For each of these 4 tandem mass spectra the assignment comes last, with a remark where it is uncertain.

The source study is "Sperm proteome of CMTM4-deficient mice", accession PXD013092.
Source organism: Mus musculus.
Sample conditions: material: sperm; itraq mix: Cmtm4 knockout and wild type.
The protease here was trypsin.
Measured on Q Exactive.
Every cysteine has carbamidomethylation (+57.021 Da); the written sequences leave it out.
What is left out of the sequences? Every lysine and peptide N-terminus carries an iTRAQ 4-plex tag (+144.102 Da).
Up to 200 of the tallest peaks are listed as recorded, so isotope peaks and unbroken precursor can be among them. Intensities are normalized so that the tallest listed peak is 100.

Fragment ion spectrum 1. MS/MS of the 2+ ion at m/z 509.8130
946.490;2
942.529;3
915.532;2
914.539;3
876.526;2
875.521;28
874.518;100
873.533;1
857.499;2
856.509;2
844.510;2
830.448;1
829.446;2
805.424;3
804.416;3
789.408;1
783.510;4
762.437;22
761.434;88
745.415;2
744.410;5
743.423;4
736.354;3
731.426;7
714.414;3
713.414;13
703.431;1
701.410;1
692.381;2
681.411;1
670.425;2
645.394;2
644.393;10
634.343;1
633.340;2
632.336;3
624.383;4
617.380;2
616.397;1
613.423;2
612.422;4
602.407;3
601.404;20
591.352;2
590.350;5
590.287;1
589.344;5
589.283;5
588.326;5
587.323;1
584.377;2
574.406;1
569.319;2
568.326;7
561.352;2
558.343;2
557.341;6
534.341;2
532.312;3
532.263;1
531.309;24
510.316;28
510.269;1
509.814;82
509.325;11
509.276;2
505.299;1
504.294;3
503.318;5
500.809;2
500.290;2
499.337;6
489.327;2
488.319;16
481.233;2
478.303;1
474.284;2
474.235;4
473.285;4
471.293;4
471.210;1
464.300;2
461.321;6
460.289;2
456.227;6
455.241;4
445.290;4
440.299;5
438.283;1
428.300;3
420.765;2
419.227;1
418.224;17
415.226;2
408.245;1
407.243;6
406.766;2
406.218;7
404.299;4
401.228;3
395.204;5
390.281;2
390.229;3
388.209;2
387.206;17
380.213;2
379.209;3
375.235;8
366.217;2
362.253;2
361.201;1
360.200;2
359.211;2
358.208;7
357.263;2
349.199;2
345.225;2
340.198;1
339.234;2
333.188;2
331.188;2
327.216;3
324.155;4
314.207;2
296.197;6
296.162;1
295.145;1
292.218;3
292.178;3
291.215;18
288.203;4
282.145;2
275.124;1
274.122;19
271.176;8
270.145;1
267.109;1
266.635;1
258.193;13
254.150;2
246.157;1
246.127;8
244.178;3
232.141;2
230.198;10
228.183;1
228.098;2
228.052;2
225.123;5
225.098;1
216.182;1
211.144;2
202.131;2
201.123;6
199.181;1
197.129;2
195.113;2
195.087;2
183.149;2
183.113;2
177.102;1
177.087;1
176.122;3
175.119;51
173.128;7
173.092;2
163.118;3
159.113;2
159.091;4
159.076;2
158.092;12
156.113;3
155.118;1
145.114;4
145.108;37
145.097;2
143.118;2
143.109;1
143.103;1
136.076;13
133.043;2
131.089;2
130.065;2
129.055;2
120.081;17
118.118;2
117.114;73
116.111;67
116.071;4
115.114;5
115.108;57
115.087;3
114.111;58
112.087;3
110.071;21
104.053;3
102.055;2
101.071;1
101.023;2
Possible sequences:
1. ICLLSLR (99%)
PTMs: only the fixed ones; Protein's organism: Mus musculus
Peak annotations: y6 = 761.434, precursor²⁺ = 509.814, tag reporter = 117.114, tag reporter = 116.111, tag reporter = 114.111, tag reporter = 115.108, y1 = 175.119, intact tag = 145.108, precursor²⁺ 13C = 510.316, b3 = 531.309, y6 13C = 762.437, y5 = 601.404, CL internal = 274.122, b2 = 418.224, CLL internal = 387.206, y4 = 488.319, b5-H2O = 713.414, b1 = 258.193, y1-NH3 = 158.092, b4 = 644.393, a1 = 230.198, y3 = 375.235, CL-CO internal = 246.127, y2-NH3 = 271.176, y3-NH3 = 358.208, b5 = 731.426, LS-CO internal = 173.128, LLS-H2O internal = 296.197, LS internal = 201.123, a3 = 503.318, tag reporter = 115.114, y6-NH3 = 744.410, y4-NH3 = 471.293, y2 = 288.203, y6-H2O = 743.423, CLLS internal = 474.235, y5 13C = 602.407, imm(R-NH3) = 112.087, y1 13C = 176.122, a2 = 390.229, b3 13C = 532.312, b5-H2O 13C = 714.414, LS-H2O internal = 183.113, imm(C(cam)) = 133.043, y4 13C = 489.327, y5-NH3 = 584.377, b4 13C = 645.394, b6 = 844.510, precursor-H2O²⁺ = 500.809, tag reporter 13C = 118.118, y3-NH3 13C = 359.211, CLL internal 13C = 388.209, LLS internal = 314.207, y6-NH3 13C = 745.415, a4 = 616.397, CL internal 13C = 275.124, b2 13C = 419.227, a5 = 703.431

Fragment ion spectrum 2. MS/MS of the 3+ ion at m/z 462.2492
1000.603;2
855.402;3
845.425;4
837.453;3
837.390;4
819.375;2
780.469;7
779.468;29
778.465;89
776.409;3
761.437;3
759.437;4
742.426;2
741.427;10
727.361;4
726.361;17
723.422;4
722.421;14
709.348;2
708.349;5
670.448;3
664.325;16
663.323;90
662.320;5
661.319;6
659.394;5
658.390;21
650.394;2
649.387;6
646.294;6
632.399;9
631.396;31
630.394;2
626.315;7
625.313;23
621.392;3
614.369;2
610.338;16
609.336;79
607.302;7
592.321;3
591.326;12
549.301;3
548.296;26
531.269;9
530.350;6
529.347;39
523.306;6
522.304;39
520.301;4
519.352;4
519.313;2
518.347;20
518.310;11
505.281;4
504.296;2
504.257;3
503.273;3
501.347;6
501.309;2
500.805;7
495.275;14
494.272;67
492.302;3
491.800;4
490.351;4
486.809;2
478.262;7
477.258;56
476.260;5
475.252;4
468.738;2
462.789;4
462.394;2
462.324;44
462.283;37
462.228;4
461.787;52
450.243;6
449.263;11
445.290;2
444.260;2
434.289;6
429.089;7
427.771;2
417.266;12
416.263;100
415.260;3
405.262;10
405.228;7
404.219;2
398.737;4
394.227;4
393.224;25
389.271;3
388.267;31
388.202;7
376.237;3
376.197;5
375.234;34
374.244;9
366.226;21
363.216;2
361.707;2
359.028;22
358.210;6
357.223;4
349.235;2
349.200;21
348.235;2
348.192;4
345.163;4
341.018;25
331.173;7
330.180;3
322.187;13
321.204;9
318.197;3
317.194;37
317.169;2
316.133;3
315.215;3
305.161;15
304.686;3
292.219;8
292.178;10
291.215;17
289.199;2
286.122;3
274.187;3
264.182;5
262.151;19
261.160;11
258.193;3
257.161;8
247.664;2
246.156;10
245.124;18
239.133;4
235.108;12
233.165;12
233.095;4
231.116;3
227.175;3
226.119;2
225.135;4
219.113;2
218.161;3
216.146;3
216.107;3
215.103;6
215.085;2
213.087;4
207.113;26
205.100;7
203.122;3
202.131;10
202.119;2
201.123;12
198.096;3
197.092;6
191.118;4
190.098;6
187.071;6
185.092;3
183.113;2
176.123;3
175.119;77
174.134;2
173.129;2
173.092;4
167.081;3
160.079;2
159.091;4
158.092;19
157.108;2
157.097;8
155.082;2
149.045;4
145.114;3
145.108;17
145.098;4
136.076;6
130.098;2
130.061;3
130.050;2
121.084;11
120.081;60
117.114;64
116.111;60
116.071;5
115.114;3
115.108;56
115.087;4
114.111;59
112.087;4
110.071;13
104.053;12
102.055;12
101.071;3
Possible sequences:
1. GFQADISFISR (99%)
PTMs: only the fixed ones; Protein's organism: Mus musculus
Peak annotations: b5 = 663.323, y5 = 609.336, y1 = 175.119, tag reporter = 117.114, imm(F) = 120.081, tag reporter = 116.111, tag reporter = 114.111, tag reporter = 115.108, b3 = 477.258, y4 = 522.304, y3 = 375.234, b4 = 548.296, b2 = 349.200, y2 = 262.151, y1-NH3 = 158.092, y2-NH3 = 245.124, intact tag = 145.108, y5 13C = 610.338, b5 13C = 664.325, y6 = 722.421, y5-H2O = 591.326, imm(F) 13C = 121.084, a3 = 449.263, b1 = 202.131, a2 = 321.204, b4-NH3 = 531.269, b3 13C = 478.262, y3-NH3 = 358.210, b5-NH3 = 646.294, y4 13C = 523.306, b7-H2O = 845.425, ISF internal = 348.192, y6 13C = 723.422, a4 = 520.301, imm(R-NH3) = 112.087, y4-NH3 = 505.281, y3-H2O = 357.223, b4 13C = 549.301, y3 13C = 376.237, y7 = 837.453, tag reporter = 115.114, imm(Q) = 101.071, ISF-H2O internal = 330.180, y1 13C = 176.123, b6 = 776.409, y1-H2O = 157.108, y4-H2O = 504.296

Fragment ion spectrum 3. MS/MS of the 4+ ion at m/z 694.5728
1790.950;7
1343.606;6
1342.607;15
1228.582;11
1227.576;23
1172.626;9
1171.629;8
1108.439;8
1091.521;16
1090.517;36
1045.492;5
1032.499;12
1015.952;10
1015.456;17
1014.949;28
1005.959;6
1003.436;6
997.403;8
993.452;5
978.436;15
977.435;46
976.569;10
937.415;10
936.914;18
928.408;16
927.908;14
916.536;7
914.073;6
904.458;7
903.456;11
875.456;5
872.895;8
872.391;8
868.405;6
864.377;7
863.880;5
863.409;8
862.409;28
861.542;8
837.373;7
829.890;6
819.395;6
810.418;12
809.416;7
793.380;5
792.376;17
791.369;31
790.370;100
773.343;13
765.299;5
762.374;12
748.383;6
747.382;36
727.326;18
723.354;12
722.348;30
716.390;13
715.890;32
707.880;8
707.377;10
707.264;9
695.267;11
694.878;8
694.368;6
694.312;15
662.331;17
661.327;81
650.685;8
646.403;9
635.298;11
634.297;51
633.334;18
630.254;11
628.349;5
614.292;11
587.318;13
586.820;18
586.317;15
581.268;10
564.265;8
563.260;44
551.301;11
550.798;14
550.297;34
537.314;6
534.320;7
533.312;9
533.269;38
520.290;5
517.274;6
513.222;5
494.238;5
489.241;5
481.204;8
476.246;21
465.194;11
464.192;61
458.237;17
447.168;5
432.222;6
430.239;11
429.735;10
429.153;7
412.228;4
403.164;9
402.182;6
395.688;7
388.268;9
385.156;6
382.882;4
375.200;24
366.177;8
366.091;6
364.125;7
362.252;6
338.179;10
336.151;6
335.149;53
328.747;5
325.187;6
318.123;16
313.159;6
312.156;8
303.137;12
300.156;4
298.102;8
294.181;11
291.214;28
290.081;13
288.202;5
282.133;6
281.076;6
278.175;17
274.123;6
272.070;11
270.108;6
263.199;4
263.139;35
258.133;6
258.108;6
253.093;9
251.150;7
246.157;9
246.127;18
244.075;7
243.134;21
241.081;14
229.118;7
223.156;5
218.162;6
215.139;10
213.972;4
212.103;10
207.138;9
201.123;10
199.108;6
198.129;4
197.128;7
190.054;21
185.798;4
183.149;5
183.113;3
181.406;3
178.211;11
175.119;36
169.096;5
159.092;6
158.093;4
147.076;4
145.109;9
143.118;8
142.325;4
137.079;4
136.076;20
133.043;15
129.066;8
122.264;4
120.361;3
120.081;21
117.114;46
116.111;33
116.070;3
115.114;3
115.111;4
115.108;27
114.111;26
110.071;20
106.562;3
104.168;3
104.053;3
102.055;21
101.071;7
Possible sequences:
1. TETGQELECLQDHLDDLAVECR (99%)
PTMs: only the fixed ones; Protein's organism: Mus musculus
Peak annotations: b6 = 790.370, b5 = 661.327, y3 = 464.192, y2 = 335.149, y5 = 634.297, tag reporter = 117.114, y8 = 977.435, y4 = 563.260, b4 = 533.269, y6 = 747.382, y9 = 1090.517, y1 = 175.119, tag reporter = 116.111, b6 13C = 791.369, y7 = 862.409, b16²⁺ = 1014.949, tag reporter = 115.108, tag reporter = 114.111, b2 = 375.200, y10 = 1227.576, b3 = 476.246, imm(E) = 102.055, EL internal = 243.134, imm(H) = 110.071, y15²⁺ = 936.914, y12-NH3²⁺ = 727.326, CL-CO internal = 246.127, a5 = 633.334, b5 13C = 662.331, b3-H2O = 458.237, b6 13C2 = 792.376, b16²⁺ 13C = 1015.456, y9 13C = 1091.521, y15-H2O²⁺ 13C = 928.408, y2-NH3 = 318.123, y8 13C = 978.436, imm(C(cam)) = 133.043, y11 = 1342.607, y15-H2O²⁺ = 927.908, EC internal = 290.081, b6-NH3 = 773.343, a6 = 762.374, b8 = 1032.499, y10²⁺ = 614.292, y3 13C = 465.194, EC-H2O internal = 272.070, y10 13C = 1228.582, y5 13C = 635.298, b7 = 903.456, b16²⁺ 13C2 = 1015.952, EL-CO internal = 215.139, y15²⁺ 13C = 937.415, LD-CO internal = 201.123, DH internal = 253.093, intact tag = 145.109, b1 = 246.157, LEC internal = 403.164, y14²⁺ = 872.391, DHLD internal = 481.204, y7 13C = 863.409, DHL internal = 366.177, y4 13C = 564.265, y14²⁺ 13C = 872.895, b7 13C = 904.458, HL internal = 251.150, LD internal = 229.118, y14-NH3²⁺ 13C = 864.377, imm(Q) = 101.071, y11 13C = 1343.606, y6 13C = 748.383, y2 13C = 336.151, CL internal = 274.123, QE internal = 258.108, CLQ internal = 402.182, y4²⁺ = 282.133, a1 = 218.162, LEC-H2O internal = 385.156, y16²⁺ = 993.452, y3-NH3 = 447.168, LQDH internal = 494.238, b6 13C3 = 793.380, y14-NH3²⁺ = 863.880, a7 = 875.456, HL-CO internal = 223.156, DLA internal = 300.156, y1-NH3 = 158.093, tag reporter = 115.111, tag reporter = 115.114

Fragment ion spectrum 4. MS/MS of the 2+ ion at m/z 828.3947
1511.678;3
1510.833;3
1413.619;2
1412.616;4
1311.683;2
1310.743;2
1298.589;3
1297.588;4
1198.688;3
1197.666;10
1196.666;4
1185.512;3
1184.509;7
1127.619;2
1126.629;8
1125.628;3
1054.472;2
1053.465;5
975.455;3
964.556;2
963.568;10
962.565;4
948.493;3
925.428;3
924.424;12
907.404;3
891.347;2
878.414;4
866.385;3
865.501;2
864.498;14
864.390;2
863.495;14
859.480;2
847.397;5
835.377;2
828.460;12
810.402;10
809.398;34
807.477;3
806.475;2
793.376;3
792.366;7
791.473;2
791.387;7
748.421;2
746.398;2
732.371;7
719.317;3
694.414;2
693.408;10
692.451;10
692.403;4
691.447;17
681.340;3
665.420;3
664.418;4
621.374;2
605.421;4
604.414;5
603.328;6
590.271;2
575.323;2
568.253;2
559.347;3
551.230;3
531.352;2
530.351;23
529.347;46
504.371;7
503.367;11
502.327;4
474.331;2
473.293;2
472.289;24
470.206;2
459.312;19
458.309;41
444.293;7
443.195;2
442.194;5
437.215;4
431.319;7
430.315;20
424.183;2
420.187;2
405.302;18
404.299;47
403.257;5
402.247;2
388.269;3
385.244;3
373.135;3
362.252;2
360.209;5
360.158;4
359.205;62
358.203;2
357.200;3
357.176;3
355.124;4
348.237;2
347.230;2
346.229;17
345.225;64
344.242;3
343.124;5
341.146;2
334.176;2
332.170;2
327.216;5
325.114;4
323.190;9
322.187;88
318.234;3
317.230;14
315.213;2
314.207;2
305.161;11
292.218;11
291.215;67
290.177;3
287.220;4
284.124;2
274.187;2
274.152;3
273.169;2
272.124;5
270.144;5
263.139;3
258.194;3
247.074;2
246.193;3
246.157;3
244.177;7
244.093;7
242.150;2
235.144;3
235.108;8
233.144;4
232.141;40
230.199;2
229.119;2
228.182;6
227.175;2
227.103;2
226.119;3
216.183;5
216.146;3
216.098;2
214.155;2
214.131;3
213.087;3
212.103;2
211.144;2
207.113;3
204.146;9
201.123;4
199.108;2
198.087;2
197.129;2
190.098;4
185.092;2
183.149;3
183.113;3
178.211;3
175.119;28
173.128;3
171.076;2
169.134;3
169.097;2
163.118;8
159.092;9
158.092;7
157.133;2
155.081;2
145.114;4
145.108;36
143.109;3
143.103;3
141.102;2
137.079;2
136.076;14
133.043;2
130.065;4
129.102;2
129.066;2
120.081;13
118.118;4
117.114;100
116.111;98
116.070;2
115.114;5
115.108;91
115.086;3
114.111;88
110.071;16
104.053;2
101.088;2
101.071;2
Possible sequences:
1. VDISGNGMGDM[+15.9949]GAK (60%)
2. VDISGNGM[+15.9949]GDMGAK (30%)
The fragments leave the site open.
Protein's organism: Mus musculus
Peak annotations, assuming the first: tag reporter = 117.114, tag reporter = 116.111, tag reporter = 115.108, tag reporter = 114.111, y1 = 291.215, y2-NH3 = 345.225, b2 = 359.205, intact tag = 145.108, b3 = 472.289, y2-NH3 13C = 346.229, y1 13C = 292.218, b1 = 244.177, a3 = 444.293, y11 = 1184.509, a1 = 216.183, b2 13C = 360.209, tag reporter = 115.114, y12 = 1297.588, tag reporter 13C = 118.118, y13 = 1412.616, y2-H2O = 344.242, b9 = 975.455, y12 13C = 1298.589, y11 13C = 1185.512, y5 = 681.340, y2-NH3 13C2 = 347.230, imm(M) = 104.053, y3-NH3 = 402.247, y2 = 362.252, b3 13C = 473.293, y13 13C = 1413.619, y1-NH3 = 274.187